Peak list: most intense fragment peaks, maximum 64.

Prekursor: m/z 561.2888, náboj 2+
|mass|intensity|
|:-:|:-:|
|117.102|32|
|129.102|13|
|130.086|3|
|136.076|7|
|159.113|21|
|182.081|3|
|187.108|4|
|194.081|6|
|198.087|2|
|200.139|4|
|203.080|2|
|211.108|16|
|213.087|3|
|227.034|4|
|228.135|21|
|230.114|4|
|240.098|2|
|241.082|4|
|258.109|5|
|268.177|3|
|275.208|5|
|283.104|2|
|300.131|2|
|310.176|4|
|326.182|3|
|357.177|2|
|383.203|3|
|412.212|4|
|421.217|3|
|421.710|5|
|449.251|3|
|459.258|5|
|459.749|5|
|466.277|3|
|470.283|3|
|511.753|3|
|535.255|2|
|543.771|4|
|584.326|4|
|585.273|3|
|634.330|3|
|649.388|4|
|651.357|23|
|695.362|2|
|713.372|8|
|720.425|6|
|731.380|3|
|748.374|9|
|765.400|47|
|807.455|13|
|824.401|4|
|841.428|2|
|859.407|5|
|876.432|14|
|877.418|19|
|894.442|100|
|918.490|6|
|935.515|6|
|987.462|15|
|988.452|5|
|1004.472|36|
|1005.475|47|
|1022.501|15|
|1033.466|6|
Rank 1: VQENGQRKY (high)
Precursor mass error: +0.5 ppm
Labelled peaks: imm. Y = 136.076 | y1 = 182.081 | a2 = 200.139 | b2-NH3 = 211.108 | b2 = 228.135 | internal QE-CO = 230.114 | internal QE-H2O = 240.098 | internal QE = 258.109 | internal NGQ = 300.131 | y2 = 310.176 | y5²⁺ = 326.182 | b3 = 357.177 | y6²⁺ = 383.203 | y3-NH3 = 449.251 | y3 = 466.277 | internal GQRK = 470.283 | y8²⁺ = 511.753 | y5-NH3 = 634.330 | y5 = 651.357 | y6-NH3 = 748.374 | y6 = 765.400 | y7-H2O = 876.432 | y7-NH3 = 877.418 | y7 = 894.442 | y8-NH3 = 1005.475 | y8 = 1022.501

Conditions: Origin (species): Homo sapiens. The sample: material: lung tumor tissue; clinical group: non-small cell lung carcinoma; extract: MHC class I immunoprecipitation (W6/32), eluted peptides. The workflow contained no protease digestion step. What were the spectra measured on? orbitrap.